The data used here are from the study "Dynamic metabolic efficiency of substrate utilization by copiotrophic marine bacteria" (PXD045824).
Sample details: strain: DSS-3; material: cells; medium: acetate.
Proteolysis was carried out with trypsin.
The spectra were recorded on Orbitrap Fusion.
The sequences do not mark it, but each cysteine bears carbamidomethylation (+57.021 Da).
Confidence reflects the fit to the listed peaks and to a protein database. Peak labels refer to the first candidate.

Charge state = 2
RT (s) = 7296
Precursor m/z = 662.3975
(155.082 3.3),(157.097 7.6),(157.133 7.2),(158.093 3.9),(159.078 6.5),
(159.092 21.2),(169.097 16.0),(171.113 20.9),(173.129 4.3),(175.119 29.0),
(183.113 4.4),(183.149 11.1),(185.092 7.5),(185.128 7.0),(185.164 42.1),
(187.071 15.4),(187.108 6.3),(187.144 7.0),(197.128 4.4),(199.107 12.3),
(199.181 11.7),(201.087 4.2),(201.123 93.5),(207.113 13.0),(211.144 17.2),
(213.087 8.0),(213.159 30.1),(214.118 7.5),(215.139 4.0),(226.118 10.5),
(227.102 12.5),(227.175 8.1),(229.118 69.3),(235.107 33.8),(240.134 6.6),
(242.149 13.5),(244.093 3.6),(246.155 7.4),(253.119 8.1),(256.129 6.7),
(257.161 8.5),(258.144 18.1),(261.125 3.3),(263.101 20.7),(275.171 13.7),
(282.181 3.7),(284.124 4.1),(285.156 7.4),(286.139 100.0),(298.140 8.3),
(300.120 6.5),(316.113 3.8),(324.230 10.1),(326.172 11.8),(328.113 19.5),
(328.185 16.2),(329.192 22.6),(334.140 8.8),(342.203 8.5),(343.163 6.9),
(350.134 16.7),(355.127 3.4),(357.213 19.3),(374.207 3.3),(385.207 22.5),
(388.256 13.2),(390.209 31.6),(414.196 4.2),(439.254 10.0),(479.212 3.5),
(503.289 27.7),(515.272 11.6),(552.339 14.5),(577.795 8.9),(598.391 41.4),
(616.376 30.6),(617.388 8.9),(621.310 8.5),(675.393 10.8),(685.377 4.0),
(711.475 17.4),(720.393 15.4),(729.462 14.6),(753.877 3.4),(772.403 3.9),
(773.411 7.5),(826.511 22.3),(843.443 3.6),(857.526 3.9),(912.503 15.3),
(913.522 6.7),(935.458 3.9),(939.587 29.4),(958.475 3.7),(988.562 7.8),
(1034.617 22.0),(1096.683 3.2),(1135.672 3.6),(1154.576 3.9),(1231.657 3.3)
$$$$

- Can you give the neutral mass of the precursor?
  The m/z less the proton mass (1.00728), all multiplied by 2, is 1322.780 Da.

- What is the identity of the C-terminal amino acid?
  It is lysine (K).

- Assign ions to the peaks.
  275.171 -> y2, 388.256 -> y3, 598.391 -> y5, 711.475 -> y6, 939.587 -> y8, 229.118 -> b2, 286.139 -> b3, 385.207 -> b4, 257.161 -> y2-H2O, 201.123 -> a2, 258.144 -> a3, 357.213 -> a4, 324.230 -> internal LPL, 326.172 -> internal DLP, 328.185 -> internal VID, 342.203 -> internal IDL, 439.254 -> internal IDLP

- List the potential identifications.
  DLGVIDLPLIQK, 0.99